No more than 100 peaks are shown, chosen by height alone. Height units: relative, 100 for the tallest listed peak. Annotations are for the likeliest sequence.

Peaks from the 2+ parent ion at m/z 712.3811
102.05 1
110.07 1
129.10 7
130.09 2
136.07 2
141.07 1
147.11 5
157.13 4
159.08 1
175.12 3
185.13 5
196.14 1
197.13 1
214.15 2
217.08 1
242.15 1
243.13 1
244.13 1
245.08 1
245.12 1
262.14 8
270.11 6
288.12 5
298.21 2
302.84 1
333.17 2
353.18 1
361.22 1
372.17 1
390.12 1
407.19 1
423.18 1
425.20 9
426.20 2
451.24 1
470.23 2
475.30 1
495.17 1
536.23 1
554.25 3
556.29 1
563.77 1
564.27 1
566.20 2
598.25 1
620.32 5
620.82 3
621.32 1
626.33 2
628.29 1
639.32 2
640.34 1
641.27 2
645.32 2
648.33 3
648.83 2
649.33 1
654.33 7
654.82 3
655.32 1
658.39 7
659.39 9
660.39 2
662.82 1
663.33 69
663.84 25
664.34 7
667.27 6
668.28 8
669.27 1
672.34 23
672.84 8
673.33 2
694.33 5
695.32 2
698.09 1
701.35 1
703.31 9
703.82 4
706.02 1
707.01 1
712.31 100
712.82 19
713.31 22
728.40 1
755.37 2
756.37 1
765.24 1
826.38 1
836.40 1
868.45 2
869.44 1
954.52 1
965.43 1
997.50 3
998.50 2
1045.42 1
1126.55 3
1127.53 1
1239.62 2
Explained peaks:
102.05 imm E
110.07 imm H
129.10 y1-H2O
130.09 y1-NH3
147.11 y1
157.13 a2
185.13 b2
298.21 b3
333.17 y3
470.23 y4
556.29 b5
563.77 y9++
564.27 y9++ iso1
620.32 y10++
620.82 y10++ iso1
621.32 y10++ iso2
626.33 y5
639.32 b11++
755.37 y6
756.37 y6 iso1
868.45 y7
954.52 b8
997.50 y8
998.50 y8 iso1
1126.55 y9
1239.62 y10
Putative peptide: ALLEEIERHGEK
ID confidence: fairly high
Modified residues: none
Chemical formula: C61H102N18O21
Error: +0.7 ppm
Explained intensity: 13%
Bonds covered: 9 of 11
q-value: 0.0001
Species: Mus musculus
Precursor neutral mass: 1422.748 Da

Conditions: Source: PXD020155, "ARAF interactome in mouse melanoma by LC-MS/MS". The biological material was derived from Mus musculus. Recorded for this sample: strain: NRAS-mutated mouse melanoma cells; material: cultured melanoma cells; medium: HAM F-12 with 10% fetal bovine serum; extract: anti-ARAF immunoprecipitation, on-bead tryptic digest. Enzymatic digestion was performed using trypsin. Fragmentation was carried out by HCD, with Q Exactive HF-X as the instrument.